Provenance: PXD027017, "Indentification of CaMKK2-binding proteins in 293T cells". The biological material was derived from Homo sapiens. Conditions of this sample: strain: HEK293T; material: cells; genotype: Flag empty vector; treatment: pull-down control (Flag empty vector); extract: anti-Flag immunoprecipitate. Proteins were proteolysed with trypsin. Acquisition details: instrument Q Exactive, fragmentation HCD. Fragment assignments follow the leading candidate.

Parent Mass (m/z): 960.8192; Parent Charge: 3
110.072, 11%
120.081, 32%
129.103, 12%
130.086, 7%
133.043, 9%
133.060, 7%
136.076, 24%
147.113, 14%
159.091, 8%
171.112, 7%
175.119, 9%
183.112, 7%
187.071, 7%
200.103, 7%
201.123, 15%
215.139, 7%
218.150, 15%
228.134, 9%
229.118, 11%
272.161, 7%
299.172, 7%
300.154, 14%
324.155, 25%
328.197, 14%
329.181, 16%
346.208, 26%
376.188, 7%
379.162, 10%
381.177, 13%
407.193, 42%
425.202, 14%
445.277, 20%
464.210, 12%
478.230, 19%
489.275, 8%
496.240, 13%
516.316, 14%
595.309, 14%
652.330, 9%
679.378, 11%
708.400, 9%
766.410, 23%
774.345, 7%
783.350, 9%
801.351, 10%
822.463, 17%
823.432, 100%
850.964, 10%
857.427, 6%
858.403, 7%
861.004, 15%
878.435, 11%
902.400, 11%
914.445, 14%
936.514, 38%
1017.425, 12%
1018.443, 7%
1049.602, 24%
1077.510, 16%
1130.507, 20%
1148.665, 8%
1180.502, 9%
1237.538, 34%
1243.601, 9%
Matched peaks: 129.103 y1-H2O, 130.086 y1-NH3, 133.043 imm(C(cam)), 136.076 imm(Y), 147.113 y1, 171.112 int(GI), 187.071 b2, 200.103 int(QA), 201.123 y2-NH3, 218.150 y2, 228.134 int(VQ), 272.161 a3, 299.172 int(AVQ), 300.154 b3, 324.155 int(PPE), 328.197 y3-H2O, 329.181 y3-NH3, 346.208 y3, 379.162 int(GSYA), 425.202 int(PPET), 445.277 y4, 496.240 int(PPETA), 516.316 y5, 595.309 int(PPETAV), 679.378 y6, 766.410 y7, 783.350 b7-H2O, 822.463 y16 2+, 823.432 y8, 914.445 b8, 936.514 y9, 1049.602 y10, 1077.510 b9, 1148.665 y11, 1237.538 b10
Match: EGILSD(+57.02)EIYC(+57.02)PPETAVLLGSYAVQAK (unlikely, 35%) or EGILSDE(+57.02)IYC(+57.02)PPETAVLLGSYAVQAK (unlikely, 30%) or something else (unlikely, 35%)